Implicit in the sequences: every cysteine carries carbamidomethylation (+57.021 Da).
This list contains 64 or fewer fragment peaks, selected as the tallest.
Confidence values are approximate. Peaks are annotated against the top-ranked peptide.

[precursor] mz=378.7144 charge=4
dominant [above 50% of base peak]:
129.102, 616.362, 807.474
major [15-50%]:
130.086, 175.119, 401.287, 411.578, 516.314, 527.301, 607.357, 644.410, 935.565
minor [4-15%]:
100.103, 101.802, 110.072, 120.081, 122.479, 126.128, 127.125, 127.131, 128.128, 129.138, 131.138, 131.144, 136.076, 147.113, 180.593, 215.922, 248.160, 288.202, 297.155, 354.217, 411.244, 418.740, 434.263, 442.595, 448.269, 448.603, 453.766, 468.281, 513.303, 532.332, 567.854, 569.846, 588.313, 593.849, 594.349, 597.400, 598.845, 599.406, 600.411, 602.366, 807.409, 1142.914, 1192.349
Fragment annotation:
175.12	y1
288.20	y2
401.29	y3
516.31	y4
644.41	y5
807.47	y6
935.57	y7
532.33	y8^2+
567.85	y9^2+
602.37	y10-H3PO4^2+
354.22	parent-H3PO4^4+
136.08	imm. Y
Likeliest peptide: IPS[Phospho]AKKYKDIIR
Estimated probability: 99%
Matched intensity: 29%
Bond coverage: 9 of 11
Taxon: Homo sapiens
Order not fixed by the main ion series: I1-S3

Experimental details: Source organism: Homo sapiens. Instrument | Q Exactive HF.